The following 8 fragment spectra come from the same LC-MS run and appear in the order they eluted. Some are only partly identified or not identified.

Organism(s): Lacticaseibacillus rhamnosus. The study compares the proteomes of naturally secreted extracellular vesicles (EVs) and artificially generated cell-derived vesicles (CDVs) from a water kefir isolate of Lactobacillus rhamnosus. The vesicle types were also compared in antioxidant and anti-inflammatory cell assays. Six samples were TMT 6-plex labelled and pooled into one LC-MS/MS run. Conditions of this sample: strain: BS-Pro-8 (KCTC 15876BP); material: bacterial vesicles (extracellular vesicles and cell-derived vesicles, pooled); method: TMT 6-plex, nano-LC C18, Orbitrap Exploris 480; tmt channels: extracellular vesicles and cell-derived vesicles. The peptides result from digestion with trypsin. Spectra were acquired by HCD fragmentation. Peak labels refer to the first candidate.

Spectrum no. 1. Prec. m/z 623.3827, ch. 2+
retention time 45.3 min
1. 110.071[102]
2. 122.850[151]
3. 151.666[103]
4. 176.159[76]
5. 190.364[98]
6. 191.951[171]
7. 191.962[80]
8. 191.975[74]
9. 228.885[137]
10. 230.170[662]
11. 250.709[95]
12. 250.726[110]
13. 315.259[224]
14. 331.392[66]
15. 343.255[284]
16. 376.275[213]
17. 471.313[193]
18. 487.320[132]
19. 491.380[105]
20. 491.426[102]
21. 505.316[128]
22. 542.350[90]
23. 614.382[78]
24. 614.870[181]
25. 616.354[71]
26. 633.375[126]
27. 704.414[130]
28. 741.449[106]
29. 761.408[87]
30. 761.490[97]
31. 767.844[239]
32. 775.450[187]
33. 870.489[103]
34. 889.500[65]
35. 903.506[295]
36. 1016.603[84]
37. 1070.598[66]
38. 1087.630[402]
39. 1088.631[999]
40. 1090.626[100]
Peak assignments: 376.275: y1 +K[TMT6plex]; 505.316: y2 +E; 633.375: y3 +Q; 704.414: y4 +A; 775.450: y5 +A; 903.506: y6 +Q; 343.255: b1 +[TMT6plex]-I; 471.313: b2 +Q; 542.350: b3 +A; 741.449: b5 +AQ; 870.489: b6 +E; 616.354: y3-NH3; 315.259: a1; 614.382: p-H2O(2+); 614.870: p-NH3(2+); 230.170: intact tag
Candidate peptides: {"[TMT6plex]-IQAAQEK[TMT6plex]": 0.99}
Modified residues: a TMT 6/10/11-plex tag on the N-terminus and a TMT 6/10/11-plex tag on K7 | Bonds covered: 6 of 6 | Observed mass: 1244.751 Da | Residues whose order the peaks leave open: none

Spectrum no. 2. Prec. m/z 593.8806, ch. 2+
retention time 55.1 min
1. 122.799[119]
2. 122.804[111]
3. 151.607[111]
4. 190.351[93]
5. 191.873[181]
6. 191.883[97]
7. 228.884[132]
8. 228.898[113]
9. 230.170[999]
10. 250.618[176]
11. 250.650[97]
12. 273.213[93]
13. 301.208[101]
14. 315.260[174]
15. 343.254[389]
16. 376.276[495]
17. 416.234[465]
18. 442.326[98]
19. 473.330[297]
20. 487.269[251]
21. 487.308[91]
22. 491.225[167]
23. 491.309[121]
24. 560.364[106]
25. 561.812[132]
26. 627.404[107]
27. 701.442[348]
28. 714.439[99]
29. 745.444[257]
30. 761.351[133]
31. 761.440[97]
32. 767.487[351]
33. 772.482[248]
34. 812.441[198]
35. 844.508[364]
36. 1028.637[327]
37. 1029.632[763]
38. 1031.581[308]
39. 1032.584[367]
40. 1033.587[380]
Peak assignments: 376.276: y1 +K[TMT6plex]; 473.330: y2 +P; 560.364: y3 +S; 745.444: y5 +GQ; 844.508: y6 +V; 343.254: b1 +[TMT6plex]-I; 442.326: b2 +V; 627.404: b4 +GQ; 714.439: b5 +S; 315.260: a1; 230.170: intact tag
Candidate peptides: {"[TMT6plex]-IVGQSPK[TMT6plex]": 0.99}
Modified residues: a TMT 6/10/11-plex tag on the N-terminus and a TMT 6/10/11-plex tag on K7 | Bonds covered: 5 of 6 | Observed mass: 1185.747 Da | Residues whose order the peaks leave open: G3-Q4

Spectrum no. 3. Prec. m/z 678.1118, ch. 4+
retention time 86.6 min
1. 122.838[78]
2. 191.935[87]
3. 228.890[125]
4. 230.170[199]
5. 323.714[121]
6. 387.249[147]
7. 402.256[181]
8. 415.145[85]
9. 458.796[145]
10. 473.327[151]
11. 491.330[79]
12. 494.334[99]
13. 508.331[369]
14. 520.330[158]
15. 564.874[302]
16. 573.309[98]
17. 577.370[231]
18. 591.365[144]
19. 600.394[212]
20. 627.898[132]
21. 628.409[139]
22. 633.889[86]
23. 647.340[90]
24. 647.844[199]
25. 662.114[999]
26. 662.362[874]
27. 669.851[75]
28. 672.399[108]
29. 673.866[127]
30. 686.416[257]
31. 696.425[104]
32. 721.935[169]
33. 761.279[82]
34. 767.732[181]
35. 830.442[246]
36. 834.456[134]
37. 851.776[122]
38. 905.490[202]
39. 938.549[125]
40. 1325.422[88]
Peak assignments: 323.714: y3(2+) +NK[TMT6plex]R; 387.249: b3(2+) +[TMT6plex]-K[TMT6plex]AD; 628.409: y3-H2O; 662.114: p-CH4SO(4+); 673.866: p-NH3(4+); 230.170: intact tag; 662.362: p-CH4SO(4+) M+1
Candidate peptides: {"[TMT6plex]-K[TMT6plex]ADSM[Oxidation]EDIVEAVEGDNK[TMT6plex]R": 0.60, "anything else": 0.40}
Observed mass: 2708.418 Da
Probably co-isolated: [TMT6plex]-K[TMT6plex]TDLVIAGDAAGSK[TMT6plex]/3 at m/z 678.41, with 520.330: y3; 591.365: y4; 834.456: y7; 905.490: y8

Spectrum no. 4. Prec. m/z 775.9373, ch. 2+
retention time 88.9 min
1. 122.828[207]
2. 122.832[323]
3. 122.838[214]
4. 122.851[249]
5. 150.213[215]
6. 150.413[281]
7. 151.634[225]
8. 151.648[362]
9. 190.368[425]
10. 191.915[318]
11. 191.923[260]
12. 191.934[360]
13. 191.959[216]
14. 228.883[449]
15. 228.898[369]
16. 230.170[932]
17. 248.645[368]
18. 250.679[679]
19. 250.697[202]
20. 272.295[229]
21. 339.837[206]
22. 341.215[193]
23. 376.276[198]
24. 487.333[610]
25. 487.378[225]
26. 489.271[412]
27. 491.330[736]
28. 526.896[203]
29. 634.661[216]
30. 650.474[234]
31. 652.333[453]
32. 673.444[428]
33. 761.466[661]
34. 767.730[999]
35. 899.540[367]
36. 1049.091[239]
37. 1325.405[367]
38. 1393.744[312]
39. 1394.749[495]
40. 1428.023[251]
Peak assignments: 376.276: y1 +K[TMT6plex]; 673.444: y4 +PIS; 899.540: y6 +PE; 489.271: b2 +[TMT6plex]-MQ; 652.333: b3 +Y; 230.170: intact tag
Candidate peptides: {"[TMT6plex]-MQYPEPISK[TMT6plex]": 0.90}
Modified residues: a TMT 6/10/11-plex tag on the N-terminus and a TMT 6/10/11-plex tag on K9 | Bonds covered: 4 of 8 | Observed mass: 1549.860 Da | Residues whose order the peaks leave open: M1-Q2, P4-E5, P6-S8

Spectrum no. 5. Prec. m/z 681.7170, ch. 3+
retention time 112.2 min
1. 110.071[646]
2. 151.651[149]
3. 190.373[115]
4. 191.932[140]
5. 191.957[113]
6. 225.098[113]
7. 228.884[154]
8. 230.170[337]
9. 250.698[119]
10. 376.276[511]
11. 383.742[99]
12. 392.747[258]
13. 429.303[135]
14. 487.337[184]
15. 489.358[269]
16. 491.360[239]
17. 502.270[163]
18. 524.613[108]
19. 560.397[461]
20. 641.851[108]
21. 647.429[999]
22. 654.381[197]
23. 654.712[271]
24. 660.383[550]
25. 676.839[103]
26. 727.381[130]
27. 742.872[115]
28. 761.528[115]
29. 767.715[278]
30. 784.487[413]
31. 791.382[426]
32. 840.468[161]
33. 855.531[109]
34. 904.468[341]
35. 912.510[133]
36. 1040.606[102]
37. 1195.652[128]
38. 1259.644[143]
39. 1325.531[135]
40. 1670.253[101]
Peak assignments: 376.276: y1 +K[TMT6plex]; 489.358: y2 +L; 560.397: y3 +A; 647.429: y4 +S; 784.487: y5 +H; 392.747: y5(2+); 855.531: y6 +A; 1040.606: y8 +AN; 791.382: b5; 904.468: b6 +L; 1259.644: b10; 383.742: y5-H2O(2+); 727.381: b5-CH4SO; 840.468: b6-CH4SO; 1195.652: b10-CH4SO; 660.383: p-CH4SO(3+); 225.098: internal-HS; 110.071: imm H; 230.170: intact tag
Candidate peptides: {"[TMT6plex]-GM[Oxidation]IDELVANAHSALK[TMT6plex]": 0.99}
Modified residues: a TMT 6/10/11-plex tag on the N-terminus, oxidation on M2 and a TMT 6/10/11-plex tag on K15 | Bonds covered: 9 of 14 | Observed mass: 2042.129 Da | Residues whose order the peaks leave open: G1-E5, A8-N9

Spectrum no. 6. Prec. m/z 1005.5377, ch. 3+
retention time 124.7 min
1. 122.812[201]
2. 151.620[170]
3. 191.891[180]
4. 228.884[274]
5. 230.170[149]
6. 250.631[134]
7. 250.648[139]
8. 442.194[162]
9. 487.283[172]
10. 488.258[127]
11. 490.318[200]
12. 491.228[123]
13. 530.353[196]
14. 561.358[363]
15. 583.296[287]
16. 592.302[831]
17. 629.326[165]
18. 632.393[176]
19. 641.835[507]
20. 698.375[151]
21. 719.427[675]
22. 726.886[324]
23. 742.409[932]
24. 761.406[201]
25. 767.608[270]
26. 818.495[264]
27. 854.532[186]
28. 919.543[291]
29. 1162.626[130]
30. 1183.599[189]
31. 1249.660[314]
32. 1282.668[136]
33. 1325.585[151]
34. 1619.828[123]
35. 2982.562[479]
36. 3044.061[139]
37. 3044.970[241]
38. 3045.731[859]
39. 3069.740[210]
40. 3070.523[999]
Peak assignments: 490.318: y2 +NK[TMT6plex]; 561.358: y3 +A; 632.393: y4 +A; 719.427: y5 +S; 818.495: y6 +V; 919.543: y7 +T; 1162.626: y9 +DQ; 1249.660: y10 +S; 1619.828: y14; 629.326: b3 +[TMT6plex]-DHF; 742.409: b4 +L; 1183.599: b8; 592.302: b8(2+); 1282.668: b9 +V; 641.835: b9(2+); 698.375: b10(2+) +L; 726.886: b11(2+) +G; 583.296: b8-H2O(2+); 442.194: internal-PNTE; 230.170: intact tag
Candidate peptides: {"[TMT6plex]-DHFLPNTEVLGVDVSDQTVSAANK[TMT6plex]": 0.99}
Modified residues: a TMT 6/10/11-plex tag on the N-terminus and a TMT 6/10/11-plex tag on K24 | Bonds covered: 14 of 23 | Observed mass: 3013.591 Da | Residues whose order the peaks leave open: D1-F3, P5-E8, V12-V14, D16-Q17, N23-K24

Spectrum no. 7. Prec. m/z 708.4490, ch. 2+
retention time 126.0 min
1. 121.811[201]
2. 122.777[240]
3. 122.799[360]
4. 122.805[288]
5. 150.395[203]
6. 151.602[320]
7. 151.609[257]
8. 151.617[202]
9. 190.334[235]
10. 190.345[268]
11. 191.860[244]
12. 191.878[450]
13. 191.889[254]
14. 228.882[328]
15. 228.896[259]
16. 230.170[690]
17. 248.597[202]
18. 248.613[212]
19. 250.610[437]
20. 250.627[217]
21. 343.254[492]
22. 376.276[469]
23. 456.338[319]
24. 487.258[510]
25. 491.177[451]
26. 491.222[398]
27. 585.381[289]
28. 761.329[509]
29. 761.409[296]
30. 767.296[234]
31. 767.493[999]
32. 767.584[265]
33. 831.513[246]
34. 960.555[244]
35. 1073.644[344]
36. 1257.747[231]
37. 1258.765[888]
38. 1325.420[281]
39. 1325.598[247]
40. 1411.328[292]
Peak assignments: 376.276: y1 +K[TMT6plex]; 831.513: y6; 960.555: y7 +E; 1073.644: y8 +I; 343.254: b1 +[TMT6plex]-L; 456.338: b2 +I; 585.381: b3 +E; 230.170: intact tag
Candidate peptides: {"[TMT6plex]-LIEAAEALK[TMT6plex]": 0.98}
Modified residues: a TMT 6/10/11-plex tag on the N-terminus and a TMT 6/10/11-plex tag on K9 | Bonds covered: 4 of 8 | Observed mass: 1414.883 Da | Residues whose order the peaks leave open: A4-L8

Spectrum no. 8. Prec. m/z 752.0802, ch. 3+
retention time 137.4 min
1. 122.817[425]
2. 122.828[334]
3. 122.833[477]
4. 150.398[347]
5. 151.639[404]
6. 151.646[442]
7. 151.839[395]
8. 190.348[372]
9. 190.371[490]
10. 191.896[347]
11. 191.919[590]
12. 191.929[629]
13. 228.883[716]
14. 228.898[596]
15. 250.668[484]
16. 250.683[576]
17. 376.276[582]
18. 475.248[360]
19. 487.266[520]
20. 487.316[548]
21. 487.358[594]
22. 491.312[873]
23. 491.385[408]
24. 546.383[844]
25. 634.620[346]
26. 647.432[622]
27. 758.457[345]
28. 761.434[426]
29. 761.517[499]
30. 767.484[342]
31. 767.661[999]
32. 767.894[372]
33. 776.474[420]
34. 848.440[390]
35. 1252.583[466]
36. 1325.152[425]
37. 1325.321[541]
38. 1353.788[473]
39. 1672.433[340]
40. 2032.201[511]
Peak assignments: 376.276: y1 +K[TMT6plex]; 546.383: y3 +GI; 647.432: y4 +T; 776.474: y5 +E; 848.440: b5; 1252.583: b9; 758.457: y5-H2O
Candidate peptides: {"[TMT6plex]-FEDLNTSSEILETGIK[TMT6plex]": 0.90}
Modified residues: a TMT 6/10/11-plex tag on the N-terminus and a TMT 6/10/11-plex tag on K16 | Bonds covered: 6 of 15 | Observed mass: 2253.219 Da | Residues whose order the peaks leave open: F1-N5, T6-E9, G14-I15